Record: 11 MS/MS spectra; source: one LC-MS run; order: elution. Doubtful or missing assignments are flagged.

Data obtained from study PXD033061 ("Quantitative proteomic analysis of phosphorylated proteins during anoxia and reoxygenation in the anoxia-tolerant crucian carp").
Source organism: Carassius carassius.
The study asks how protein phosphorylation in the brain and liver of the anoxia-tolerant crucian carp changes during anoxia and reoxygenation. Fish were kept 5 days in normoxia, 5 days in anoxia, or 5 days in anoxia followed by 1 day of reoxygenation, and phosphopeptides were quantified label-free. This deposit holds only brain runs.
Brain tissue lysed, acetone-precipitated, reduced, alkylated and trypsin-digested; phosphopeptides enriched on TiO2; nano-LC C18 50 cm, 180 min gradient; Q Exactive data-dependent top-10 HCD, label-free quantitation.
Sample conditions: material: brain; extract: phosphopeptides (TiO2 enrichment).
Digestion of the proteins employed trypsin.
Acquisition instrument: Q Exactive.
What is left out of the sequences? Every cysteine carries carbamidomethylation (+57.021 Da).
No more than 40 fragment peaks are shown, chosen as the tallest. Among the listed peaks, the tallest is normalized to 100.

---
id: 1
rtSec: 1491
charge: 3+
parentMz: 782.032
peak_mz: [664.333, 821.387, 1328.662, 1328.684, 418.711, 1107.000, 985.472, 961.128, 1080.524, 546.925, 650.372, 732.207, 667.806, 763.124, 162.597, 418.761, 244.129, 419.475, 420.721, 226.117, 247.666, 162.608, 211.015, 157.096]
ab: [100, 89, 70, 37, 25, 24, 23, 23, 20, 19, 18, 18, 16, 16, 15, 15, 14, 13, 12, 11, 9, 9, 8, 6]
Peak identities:
664.333 y14++
821.387 y17++
985.472 y20++
157.096 b2
244.129 b3
226.117 b3-H2O
Leading candidate: VGSMDNVGQEPGGGN(+0.98)GKAEGVQQK 45%

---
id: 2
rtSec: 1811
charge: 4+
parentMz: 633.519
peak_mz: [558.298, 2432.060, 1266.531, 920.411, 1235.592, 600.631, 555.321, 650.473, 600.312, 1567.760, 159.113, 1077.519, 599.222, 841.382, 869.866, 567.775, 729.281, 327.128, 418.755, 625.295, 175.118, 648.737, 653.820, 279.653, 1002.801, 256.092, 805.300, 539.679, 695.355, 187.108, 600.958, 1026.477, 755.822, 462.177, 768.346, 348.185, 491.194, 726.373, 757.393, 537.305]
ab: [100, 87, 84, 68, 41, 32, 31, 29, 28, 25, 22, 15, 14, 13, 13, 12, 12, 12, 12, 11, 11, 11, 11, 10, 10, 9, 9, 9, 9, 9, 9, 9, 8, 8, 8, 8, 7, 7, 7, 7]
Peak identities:
175.118 y1
558.298 y6
279.653 y6++
695.355 y7
348.185 y7++
1077.519 y11
567.775 y12++
1235.592 y13
653.820 y14++
1567.760 y17
539.679 b10++
648.737 b12++
729.281 b7-H3PO4
462.177 b9-H3PO4++
755.822 b16-H3PO4++
869.866 b18-H3PO4++
Leading candidate: DRDSGS(+79.97)EHGGFATGPGPMHPGAASR 50%; or DRDS(+79.97)GSEHGGFATGPGPMHPGAASR 45%
The site of the modification is ambiguous.

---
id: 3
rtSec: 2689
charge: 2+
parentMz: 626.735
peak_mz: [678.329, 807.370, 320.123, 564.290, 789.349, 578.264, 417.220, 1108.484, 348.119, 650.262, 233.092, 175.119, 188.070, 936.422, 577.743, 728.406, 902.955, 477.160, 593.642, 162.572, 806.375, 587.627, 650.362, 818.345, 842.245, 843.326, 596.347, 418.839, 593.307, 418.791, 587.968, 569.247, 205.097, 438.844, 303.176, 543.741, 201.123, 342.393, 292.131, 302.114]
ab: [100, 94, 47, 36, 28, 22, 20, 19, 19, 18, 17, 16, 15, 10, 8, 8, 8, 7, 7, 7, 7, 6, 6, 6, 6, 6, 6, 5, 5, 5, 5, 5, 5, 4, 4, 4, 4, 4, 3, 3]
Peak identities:
175.119 y1
303.176 y2
417.220 y3
564.290 y4
678.329 y5
807.370 y6
348.119 b3-H3PO4
477.160 b4-H3PO4
577.743 precursor-H3PO4++
Leading candidate: DS(+79.97)YENFNQR 99%

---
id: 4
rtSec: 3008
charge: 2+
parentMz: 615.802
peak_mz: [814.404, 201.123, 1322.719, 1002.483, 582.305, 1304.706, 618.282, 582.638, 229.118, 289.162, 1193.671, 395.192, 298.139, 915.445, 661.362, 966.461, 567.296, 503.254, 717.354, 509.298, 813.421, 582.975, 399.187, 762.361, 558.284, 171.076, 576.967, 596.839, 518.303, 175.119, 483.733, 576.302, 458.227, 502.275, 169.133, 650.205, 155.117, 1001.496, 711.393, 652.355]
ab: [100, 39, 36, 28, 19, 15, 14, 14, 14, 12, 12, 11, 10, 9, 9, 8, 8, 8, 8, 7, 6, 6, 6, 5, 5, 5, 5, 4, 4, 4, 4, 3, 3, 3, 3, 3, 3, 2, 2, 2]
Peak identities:
175.119 y1
289.162 y2
503.254 y4
618.282 y5
717.354 y6
814.404 y7
915.445 y8
458.227 y8++
1002.483 y9
558.284 y10++
229.118 b2
298.139 b3-H2O
399.187 b4-H2O
201.123 a2
Leading candidate: DISTPVDVN(+0.98)NR 95%

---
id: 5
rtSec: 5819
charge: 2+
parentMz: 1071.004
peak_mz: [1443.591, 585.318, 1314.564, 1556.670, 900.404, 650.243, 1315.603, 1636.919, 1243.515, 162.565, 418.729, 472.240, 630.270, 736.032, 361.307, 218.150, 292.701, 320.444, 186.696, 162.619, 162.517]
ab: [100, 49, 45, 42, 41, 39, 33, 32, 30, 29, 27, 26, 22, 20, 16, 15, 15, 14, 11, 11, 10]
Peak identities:
218.150 y2
900.404 y8
1243.515 y11
1314.564 y12
1443.591 y13
1556.670 y14
472.240 b4
585.318 b5
Leading candidate: ITEQLIEANNN(+0.98)GDFEAYAK 85%

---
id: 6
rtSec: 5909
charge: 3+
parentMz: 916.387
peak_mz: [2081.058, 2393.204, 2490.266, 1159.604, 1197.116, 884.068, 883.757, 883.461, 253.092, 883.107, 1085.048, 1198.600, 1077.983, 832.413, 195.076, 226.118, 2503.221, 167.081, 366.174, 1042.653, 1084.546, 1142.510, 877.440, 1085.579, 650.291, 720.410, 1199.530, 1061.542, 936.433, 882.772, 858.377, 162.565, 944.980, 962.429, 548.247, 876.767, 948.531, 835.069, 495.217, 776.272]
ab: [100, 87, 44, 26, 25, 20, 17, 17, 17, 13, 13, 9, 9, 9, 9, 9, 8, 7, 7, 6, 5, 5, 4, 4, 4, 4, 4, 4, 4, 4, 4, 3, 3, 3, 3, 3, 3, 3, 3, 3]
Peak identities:
720.410 y6
1159.604 y10
936.433 y16++
253.092 b2
366.174 b3
495.217 b4
1077.983 y19-H3PO4++
1142.510 y20-H3PO4++
Leading candidate: DHIEVS(+79.97)DDEDDTHPNIDTPSLFR 70%; or DHIEVSDDEDDT(+79.97)HPNIDTPSLFR 20%
The site of the modification is ambiguous.

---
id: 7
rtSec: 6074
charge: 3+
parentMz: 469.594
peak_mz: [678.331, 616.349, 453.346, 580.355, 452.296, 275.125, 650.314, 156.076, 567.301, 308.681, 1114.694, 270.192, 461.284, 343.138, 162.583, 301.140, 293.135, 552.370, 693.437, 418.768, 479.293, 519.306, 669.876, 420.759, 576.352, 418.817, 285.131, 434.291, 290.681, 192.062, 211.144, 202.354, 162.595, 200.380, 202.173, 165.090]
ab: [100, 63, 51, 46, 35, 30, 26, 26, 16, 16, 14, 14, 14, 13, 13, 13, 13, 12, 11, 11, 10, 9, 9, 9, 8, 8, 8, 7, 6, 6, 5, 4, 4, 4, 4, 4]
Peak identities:
156.076 y1
293.135 y2
519.306 y4
616.349 y5
308.681 y5++
270.192 b2
678.331 b5
275.125 y2-H2O
452.296 b4-H3PO4
580.355 b5-H3PO4
290.681 b5-H3PO4++
693.437 b6-H3PO4
211.144 int(LP)
461.284 int(PILH)
Leading candidate: RLS(+79.97)LQLPILHH 99%

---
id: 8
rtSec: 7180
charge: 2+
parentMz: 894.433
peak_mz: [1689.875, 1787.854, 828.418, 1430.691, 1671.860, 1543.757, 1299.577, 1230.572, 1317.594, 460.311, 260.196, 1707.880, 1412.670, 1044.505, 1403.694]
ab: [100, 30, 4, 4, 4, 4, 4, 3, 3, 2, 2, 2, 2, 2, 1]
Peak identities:
260.196 y2
460.311 y4
828.418 b8
1044.505 b10-H3PO4
1230.572 b12-H3PO4
1317.594 b13-H3PO4
1430.691 b14-H3PO4
1543.757 b15-H3PO4
1787.854 precursor
Leading candidate: SLGGERLDFS(+79.97)ADSLLK 85%

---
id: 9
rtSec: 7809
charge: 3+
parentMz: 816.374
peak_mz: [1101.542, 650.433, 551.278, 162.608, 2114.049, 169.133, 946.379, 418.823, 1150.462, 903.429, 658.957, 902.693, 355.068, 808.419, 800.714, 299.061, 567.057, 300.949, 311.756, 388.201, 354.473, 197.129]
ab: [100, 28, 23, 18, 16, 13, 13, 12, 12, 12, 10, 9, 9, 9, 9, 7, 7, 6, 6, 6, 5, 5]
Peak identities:
903.429 y7
1101.542 y9
551.278 y9++
946.379 b8
1150.462 b10
169.133 int(PV-CO)
197.129 int(PV)
Leading candidate: HDTSS(+79.97)PLQFGPVPTDCPWVVK 45%; or HDTS(+79.97)SPLQFGPVPTDCPWVVK 10%
The site of the modification is ambiguous.

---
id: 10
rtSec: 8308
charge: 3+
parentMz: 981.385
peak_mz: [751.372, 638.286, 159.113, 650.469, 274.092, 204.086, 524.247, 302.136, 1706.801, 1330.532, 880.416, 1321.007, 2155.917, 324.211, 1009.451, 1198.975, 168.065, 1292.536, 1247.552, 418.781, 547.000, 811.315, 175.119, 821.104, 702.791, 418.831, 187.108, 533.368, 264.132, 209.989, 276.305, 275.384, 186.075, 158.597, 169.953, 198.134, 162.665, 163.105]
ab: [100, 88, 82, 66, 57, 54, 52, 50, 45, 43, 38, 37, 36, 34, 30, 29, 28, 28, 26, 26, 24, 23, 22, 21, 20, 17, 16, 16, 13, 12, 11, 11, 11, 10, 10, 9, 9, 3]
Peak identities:
175.119 y1
524.247 y4
638.286 y5
751.372 y6
880.416 y7
1009.451 y8
1321.007 y20++
187.108 b2
302.136 b3
702.791 b11-NH3++
159.113 a2
Leading candidate: SVDFNNWKDWEDDS(+79.97)DEELNSFDR 90%

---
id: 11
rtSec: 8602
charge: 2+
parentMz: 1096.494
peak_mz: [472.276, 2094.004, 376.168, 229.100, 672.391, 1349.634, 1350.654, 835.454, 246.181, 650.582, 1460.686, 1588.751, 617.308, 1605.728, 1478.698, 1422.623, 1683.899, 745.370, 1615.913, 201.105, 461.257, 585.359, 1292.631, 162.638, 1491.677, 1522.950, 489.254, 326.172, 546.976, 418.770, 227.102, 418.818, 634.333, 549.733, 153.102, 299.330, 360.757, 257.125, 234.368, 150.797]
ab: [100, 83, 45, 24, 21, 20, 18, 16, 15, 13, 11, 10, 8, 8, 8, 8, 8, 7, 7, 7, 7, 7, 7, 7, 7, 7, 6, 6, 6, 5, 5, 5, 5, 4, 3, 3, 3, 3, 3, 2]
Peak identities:
246.181 y2
472.276 y4
585.359 y5
672.391 y6
835.454 y7
229.100 b2
376.168 b3
489.254 b4
617.308 b5
745.370 b6
1349.634 y12-H3PO4
1422.623 b12-H3PO4
201.105 a2
461.257 a4
227.102 int(PE)
257.125 int(QQ)
326.172 int(PEV)
Leading candidate: PMFIQQGS(+79.97)CDIYSLPEVK 99%